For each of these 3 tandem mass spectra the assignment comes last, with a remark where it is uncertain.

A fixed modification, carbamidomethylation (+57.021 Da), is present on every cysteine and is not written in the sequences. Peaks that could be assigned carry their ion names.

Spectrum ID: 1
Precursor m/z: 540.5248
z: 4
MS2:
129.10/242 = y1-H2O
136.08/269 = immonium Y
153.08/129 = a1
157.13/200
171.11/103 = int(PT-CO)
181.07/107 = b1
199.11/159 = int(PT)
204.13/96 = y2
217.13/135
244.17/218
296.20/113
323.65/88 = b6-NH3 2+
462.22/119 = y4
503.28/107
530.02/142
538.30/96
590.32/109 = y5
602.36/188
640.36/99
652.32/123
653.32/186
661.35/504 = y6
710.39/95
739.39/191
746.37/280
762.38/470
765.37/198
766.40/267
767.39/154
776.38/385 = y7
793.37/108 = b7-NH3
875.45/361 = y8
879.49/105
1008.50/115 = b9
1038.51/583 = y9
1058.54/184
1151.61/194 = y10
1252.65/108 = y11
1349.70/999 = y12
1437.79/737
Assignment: (carb)-HAGKEPFPTIYVDAKEEGK
ID confidence: 0.80
Alternative assignments: HAGK(carb)EPFPTIYVDAKEEGK, probability 0.05; anything else, probability 0.15

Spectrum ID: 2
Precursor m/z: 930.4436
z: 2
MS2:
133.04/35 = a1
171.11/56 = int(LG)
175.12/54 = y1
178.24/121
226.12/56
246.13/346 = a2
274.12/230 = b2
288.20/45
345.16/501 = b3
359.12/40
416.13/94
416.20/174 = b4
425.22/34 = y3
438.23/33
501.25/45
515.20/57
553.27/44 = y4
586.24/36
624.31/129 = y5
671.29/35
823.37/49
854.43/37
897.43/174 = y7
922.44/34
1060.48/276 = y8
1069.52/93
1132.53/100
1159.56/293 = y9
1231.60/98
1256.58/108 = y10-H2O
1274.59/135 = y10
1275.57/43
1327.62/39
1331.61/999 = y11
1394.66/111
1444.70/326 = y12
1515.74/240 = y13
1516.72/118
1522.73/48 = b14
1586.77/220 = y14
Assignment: CLAALGDVYCIAQSYR
ID confidence: 0.99

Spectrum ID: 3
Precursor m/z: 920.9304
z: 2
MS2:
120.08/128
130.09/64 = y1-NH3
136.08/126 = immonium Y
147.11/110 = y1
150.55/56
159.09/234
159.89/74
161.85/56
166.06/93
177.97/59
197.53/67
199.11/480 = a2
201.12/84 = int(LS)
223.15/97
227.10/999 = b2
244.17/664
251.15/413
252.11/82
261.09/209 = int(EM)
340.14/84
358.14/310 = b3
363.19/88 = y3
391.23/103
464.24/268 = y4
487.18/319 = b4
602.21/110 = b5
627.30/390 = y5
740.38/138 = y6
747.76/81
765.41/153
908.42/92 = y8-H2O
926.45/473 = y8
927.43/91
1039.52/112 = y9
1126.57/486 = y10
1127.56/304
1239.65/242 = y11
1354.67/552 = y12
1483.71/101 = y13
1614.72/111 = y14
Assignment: PEMEN(deam)LSIGEIYTSEK
ID confidence: 0.99

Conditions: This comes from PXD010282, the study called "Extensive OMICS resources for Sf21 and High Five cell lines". Species listed for the study: Spodoptera frugiperda and Trichoplusia ni. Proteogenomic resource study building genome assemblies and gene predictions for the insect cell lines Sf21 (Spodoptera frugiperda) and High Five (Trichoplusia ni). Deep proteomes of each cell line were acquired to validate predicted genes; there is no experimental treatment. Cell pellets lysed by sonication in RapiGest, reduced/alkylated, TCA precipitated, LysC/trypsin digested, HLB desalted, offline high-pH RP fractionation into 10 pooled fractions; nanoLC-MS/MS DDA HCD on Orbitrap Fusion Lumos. Cleavage enzyme: trypsin. The software merged each recognised isotope cluster into one peak at charge 1.